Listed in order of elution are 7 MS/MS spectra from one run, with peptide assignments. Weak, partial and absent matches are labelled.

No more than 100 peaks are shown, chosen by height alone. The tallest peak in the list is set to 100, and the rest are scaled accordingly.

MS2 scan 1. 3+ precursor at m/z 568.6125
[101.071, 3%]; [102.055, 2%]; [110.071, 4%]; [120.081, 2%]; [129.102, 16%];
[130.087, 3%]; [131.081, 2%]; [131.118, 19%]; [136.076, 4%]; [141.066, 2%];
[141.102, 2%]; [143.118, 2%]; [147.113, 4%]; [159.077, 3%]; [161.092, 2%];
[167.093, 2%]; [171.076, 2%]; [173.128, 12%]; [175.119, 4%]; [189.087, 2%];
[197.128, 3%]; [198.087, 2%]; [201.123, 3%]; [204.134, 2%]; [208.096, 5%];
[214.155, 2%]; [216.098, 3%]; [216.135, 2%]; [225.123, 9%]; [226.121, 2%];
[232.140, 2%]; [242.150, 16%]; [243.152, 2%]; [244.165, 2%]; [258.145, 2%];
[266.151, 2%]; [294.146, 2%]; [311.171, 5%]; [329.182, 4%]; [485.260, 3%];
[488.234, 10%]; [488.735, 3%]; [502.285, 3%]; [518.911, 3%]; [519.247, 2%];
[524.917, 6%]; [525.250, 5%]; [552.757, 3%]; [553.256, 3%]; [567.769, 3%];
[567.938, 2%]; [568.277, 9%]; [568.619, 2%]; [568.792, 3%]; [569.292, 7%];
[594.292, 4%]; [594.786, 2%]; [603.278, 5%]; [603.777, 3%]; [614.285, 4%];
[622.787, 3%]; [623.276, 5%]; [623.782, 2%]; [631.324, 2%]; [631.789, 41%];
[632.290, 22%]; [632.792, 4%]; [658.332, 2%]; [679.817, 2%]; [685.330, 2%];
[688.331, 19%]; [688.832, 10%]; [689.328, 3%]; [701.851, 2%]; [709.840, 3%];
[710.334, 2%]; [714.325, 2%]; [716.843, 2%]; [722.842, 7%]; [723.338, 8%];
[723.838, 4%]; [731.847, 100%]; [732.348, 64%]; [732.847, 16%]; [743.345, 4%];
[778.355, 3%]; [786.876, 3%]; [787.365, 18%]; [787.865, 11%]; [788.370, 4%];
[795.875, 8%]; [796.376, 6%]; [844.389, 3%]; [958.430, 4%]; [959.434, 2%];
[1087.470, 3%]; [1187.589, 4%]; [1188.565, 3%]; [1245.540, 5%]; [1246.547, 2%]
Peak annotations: none
Assignment: none found

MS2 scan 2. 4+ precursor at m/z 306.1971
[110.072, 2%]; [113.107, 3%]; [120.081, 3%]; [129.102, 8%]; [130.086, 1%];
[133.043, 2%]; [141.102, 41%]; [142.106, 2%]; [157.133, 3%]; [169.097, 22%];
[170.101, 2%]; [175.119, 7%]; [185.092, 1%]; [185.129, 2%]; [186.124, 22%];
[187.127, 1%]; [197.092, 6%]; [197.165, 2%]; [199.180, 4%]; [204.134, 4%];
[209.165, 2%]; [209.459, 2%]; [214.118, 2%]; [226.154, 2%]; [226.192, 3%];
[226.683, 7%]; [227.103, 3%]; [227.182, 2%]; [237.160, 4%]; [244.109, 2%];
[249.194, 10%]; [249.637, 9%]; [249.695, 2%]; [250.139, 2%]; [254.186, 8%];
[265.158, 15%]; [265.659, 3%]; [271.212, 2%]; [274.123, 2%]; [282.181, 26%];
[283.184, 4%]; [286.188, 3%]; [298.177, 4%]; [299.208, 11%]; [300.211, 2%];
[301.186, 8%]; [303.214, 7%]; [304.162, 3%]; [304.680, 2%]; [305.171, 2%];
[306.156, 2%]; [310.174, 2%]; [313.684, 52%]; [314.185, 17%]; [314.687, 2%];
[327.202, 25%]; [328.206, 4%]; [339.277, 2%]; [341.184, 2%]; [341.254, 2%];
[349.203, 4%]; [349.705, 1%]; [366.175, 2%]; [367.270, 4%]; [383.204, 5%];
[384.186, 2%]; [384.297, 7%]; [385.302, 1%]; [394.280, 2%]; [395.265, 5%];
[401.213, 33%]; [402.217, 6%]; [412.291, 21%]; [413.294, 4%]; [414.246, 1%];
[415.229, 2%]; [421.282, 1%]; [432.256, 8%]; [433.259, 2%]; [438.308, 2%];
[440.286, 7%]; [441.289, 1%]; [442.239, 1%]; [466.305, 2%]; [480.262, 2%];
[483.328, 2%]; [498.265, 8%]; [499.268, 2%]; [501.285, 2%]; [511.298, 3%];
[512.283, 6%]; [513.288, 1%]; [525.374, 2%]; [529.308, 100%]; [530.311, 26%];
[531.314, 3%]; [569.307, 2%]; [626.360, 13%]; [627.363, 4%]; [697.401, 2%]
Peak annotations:
mz,ion
303.214,y2 +RK
432.256,y3 +E
529.308,y4 +P
265.158,y4^2
626.360,y5 +P
313.684,y5^2
209.459,y5^3
697.401,y6 +A
349.203,y6^2
299.208,b2 +[Carbamidomethyl]-IK
412.291,b3 +I
525.374,b4 +I
129.102,y1-H2O
130.086,y1-NH3
286.188,y2-NH3
414.246,y3-H2O
415.229,y3-NH3
511.298,y4-H2O
512.283,y4-NH3
282.181,b2-NH3
141.102,b2-H2O^2
394.280,b3-H2O
395.265,b3-NH3
254.186,b4-H2O^2
271.212,a2
384.297,a3
157.133,internal-IA-CO
169.097,internal-AP
185.129,internal-IA
227.103,internal-PE
383.204,internal-PER
170.101,internal-AP M+1
265.659,y4^2 M+1
283.184,b2-NH3 M+1
300.211,b2 M+1
314.185,y5^2 M+1
314.687,y5^2 M+2
349.705,y6^2 M+1
385.302,a3 M+1
413.294,b3 M+1
433.259,y3 M+1
513.288,y4-NH3 M+1
530.311,y4 M+1
531.314,y4 M+2
627.363,y5 M+1
Assignment: [Carbamidomethyl]-IKIIAPPERK, probability 0.50 / IK[Carbamidomethyl]IIAPPERK, probability 0.20
The fragments leave the site open.

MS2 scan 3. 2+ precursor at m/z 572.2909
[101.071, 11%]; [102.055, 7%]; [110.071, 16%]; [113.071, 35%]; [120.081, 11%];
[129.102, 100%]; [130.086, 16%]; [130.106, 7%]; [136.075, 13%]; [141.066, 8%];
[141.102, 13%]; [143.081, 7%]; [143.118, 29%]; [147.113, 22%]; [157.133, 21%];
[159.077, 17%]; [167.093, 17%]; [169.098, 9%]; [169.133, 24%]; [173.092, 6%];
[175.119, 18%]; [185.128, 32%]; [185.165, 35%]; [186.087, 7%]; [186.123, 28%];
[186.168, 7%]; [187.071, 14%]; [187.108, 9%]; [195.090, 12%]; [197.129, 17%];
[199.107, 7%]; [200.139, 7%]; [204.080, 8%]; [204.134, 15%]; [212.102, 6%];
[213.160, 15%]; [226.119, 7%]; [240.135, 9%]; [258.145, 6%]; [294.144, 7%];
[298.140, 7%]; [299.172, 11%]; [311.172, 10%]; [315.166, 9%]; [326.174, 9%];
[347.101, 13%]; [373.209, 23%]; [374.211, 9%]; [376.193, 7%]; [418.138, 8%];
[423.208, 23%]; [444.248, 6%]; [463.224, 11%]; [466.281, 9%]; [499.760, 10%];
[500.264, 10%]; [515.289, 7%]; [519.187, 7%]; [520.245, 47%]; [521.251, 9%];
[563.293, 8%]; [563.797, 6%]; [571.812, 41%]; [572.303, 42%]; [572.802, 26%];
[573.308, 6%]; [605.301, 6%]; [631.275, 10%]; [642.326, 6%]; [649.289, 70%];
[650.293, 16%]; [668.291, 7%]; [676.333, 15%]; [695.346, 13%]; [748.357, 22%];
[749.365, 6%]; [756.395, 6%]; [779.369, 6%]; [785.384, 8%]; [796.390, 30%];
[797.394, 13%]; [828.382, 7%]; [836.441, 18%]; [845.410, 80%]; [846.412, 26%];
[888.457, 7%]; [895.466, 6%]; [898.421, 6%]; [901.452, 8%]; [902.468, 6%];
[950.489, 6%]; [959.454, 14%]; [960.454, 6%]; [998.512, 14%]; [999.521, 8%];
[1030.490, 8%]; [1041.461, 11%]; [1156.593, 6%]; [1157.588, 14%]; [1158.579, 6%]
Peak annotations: none
Assignment: unidentified

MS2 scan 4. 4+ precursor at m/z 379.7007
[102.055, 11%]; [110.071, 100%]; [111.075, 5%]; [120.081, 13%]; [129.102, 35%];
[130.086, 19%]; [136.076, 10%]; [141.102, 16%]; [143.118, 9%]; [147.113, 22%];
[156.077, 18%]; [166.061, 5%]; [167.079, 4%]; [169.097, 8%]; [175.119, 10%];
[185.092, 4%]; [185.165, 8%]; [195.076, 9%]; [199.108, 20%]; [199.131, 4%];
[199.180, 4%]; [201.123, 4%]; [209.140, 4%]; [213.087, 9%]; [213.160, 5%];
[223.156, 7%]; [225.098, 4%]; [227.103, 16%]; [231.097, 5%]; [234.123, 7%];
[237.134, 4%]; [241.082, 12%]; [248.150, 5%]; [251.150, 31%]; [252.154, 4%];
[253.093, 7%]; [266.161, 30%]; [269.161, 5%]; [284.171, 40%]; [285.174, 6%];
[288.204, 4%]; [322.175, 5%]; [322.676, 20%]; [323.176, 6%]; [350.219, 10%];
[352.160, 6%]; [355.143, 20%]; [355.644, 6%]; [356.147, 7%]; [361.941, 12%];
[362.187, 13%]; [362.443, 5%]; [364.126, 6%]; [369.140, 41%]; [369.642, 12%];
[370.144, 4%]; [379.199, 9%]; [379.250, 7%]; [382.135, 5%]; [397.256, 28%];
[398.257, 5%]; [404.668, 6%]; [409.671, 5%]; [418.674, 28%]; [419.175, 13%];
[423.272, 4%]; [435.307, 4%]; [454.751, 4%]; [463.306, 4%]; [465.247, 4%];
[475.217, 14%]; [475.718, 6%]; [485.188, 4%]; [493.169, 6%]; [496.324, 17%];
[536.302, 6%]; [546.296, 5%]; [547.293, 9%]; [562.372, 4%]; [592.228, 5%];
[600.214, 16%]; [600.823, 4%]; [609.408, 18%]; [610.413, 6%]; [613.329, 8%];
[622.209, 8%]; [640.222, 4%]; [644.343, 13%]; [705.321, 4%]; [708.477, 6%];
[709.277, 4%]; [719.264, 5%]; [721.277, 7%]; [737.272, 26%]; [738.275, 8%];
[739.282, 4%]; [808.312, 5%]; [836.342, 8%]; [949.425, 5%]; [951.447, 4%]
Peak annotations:
mz,ion
147.113,y1 +K
284.171,y2 +H
397.256,y3 +L
199.131,y3^2
496.324,y4 +V
609.408,y5 +L
708.477,y6 +V
423.272,y7^2 +H
361.941,y12^4
169.097,b2 +AP
808.312,b7
129.102,y1-H2O
130.086,y1-NH3
266.161,y2-H2O
536.302,y9-H2O^2
600.823,y10-H2O^2
141.102,a2
350.219,internal-HVL
352.160,internal-DHV
356.147,internal-PEE
364.126,internal-EDH-H2O
382.135,internal-EDH
463.306,internal-LVLH
465.247,internal-DHVL
485.188,internal-PEEE
600.214,internal-PEEED
737.272,internal-PEEEDH
102.055,immonium E
110.071,immonium H
111.075,immonium H M+1
285.174,y2 M+1
398.257,y3 M+1
610.413,y5 M+1
738.275,internal-PEEEDH M+1
739.282,internal-PEEEDH M+2
Assignment: APEEEDHVLVLHK, probability 0.99
Modified residues: none

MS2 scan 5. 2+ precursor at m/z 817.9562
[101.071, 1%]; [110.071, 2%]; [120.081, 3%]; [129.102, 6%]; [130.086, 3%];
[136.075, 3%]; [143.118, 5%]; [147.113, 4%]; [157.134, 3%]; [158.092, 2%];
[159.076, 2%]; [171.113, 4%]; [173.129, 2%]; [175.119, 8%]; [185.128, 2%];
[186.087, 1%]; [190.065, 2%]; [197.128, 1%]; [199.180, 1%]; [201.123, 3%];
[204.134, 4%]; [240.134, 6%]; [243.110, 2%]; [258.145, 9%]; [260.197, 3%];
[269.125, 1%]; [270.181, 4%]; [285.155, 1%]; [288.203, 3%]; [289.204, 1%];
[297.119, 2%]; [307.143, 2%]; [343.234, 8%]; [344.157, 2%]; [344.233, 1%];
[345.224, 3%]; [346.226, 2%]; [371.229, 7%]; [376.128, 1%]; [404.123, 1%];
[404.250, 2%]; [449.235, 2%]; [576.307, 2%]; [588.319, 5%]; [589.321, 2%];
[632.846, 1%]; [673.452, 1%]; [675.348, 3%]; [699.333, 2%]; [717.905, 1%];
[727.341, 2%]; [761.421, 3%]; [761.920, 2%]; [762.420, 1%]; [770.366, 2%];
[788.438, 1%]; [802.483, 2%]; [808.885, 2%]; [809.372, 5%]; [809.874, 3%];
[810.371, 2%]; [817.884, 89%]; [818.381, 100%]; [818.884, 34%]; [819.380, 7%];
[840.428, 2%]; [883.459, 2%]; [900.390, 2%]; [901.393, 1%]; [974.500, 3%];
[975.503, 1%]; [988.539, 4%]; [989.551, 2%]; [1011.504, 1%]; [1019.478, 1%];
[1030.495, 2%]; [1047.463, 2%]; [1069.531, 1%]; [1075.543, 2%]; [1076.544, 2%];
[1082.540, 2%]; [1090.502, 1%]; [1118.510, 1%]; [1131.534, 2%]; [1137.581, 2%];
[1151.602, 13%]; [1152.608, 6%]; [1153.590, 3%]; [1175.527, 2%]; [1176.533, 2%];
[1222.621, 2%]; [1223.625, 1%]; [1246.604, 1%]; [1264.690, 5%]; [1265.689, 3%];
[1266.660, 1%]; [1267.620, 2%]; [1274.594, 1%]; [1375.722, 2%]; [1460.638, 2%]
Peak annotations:
mz,ion
147.113,y1 +K
260.197,y2 +L
802.483,y7
988.539,y8 +E[Carbamidomethyl]
1151.602,y9 +Y
576.307,y9^2
1264.690,y10 +I
632.846,y10^2
717.905,y12^2 +GL
761.421,y13^2 +S
201.123,b2 +IS
258.145,b3 +G
371.229,b4 +L
1375.722,b12
129.102,y1-H2O
130.086,y1-NH3
240.134,b3-H2O
173.129,a2
343.234,a4
270.181,internal-GVL
136.075,immonium Y
761.920,y13^2 M+1
762.420,y13^2 M+2
1152.608,y9 M+1
1265.689,y10 M+1
Assignment: ISGLIYE[Carbamidomethyl]ETRGVLK, probability 0.75

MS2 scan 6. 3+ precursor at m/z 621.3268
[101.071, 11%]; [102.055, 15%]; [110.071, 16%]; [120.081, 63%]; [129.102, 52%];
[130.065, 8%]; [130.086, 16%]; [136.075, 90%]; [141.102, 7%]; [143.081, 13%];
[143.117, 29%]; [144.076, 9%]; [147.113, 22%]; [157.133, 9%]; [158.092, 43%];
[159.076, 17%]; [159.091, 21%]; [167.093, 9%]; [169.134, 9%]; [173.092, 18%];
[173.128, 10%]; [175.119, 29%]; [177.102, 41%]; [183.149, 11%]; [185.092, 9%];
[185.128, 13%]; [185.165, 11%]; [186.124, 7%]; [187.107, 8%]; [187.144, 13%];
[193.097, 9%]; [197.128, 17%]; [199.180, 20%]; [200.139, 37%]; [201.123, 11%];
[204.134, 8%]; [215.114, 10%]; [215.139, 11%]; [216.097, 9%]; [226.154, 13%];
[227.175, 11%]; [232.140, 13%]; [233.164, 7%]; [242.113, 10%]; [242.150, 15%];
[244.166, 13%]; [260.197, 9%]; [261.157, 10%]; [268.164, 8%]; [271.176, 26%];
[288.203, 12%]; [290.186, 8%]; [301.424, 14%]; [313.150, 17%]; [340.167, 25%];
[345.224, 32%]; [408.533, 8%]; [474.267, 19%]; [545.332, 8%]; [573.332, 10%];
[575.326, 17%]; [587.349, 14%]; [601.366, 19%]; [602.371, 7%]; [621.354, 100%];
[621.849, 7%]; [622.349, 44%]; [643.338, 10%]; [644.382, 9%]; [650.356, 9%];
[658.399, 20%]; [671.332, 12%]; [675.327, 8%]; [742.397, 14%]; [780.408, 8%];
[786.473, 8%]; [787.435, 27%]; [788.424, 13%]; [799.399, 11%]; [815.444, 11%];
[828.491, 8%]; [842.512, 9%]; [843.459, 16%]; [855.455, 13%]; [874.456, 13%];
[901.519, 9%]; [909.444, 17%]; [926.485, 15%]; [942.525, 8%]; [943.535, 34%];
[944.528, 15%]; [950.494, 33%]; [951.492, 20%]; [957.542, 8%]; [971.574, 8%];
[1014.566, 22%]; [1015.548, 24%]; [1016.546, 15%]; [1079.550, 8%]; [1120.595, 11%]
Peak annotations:
mz,ion
175.119,y1 +R
288.203,y2 +L
474.267,y3 +E[Carbamidomethyl]
587.349,y4 +L
658.399,y5 +A
787.435,y6 +E
950.494,y7 +Y
1120.595,y9 +GI
143.081,b2 +AA
242.150,b3 +V
799.399,b10
158.092,y1-NH3
271.176,y2-NH3
216.097,internal-SGA
242.113,internal-PSG
268.164,internal-AVP
313.150,internal-PSGA
102.055,immonium E
136.075,immonium Y
951.492,y7 M+1
Assignment: AAVPSGASTGIYEALE[Carbamidomethyl]LR, probability 0.70

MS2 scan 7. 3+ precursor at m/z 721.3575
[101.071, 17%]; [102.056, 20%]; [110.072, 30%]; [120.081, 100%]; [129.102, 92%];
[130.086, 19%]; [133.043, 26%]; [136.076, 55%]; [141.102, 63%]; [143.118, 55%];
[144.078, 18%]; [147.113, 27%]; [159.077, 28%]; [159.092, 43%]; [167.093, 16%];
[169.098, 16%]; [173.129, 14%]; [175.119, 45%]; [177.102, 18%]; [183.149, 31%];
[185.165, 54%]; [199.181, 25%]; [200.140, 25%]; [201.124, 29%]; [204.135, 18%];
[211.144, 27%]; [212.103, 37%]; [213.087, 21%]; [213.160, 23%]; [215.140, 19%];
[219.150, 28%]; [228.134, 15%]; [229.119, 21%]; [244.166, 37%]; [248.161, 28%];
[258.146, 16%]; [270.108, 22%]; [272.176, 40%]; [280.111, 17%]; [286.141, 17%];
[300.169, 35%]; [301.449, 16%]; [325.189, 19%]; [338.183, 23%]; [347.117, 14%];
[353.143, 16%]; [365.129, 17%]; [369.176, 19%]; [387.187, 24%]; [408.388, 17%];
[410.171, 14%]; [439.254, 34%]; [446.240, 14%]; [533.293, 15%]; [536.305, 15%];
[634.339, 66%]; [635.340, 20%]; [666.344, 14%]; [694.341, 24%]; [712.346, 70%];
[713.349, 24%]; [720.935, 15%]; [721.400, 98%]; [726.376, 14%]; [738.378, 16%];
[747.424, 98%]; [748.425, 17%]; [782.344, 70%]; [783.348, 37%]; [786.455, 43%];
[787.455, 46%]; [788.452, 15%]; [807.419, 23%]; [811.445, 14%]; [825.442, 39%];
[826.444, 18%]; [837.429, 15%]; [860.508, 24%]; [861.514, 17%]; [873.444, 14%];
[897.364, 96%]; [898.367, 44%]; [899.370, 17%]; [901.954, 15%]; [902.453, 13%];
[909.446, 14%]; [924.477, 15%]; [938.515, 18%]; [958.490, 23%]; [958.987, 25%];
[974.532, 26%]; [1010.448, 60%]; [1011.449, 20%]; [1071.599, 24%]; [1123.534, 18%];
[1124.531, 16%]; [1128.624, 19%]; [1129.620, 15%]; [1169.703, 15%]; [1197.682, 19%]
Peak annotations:
mz,ion
147.113,y1 +K
248.161,y2 +T
533.293,y4 +D[Carbamidomethyl]I
634.339,y5 +T
747.424,y6 +L
860.508,y7 +I
1071.599,y9 +PN
536.305,y9^2
1128.624,y10 +G
300.169,b2 +IW
129.102,y1-H2O
130.086,y1-NH3
258.146,y4-H2O^2
272.176,a2
270.108,internal-GPD
325.189,internal-PNI
365.129,internal-C[Carbamidomethyl]FG
369.176,internal-LTD[Carbamidomethyl]-H2O
387.187,internal-LTD[Carbamidomethyl]
120.081,immonium F
133.043,immonium C(cam)
159.092,immonium W
635.340,y5 M+1
748.425,y6 M+1
861.514,y7 M+1
1129.620,y10 M+1
Assignment: IWC[Carbamidomethyl]FGPDGTGPNILTD[Carbamidomethyl]ITK, probability 0.75

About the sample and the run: Source organism: Equus caballus. Cleaved with trypsin. MS instrument: Q Exactive HF | fragmentation: HCD.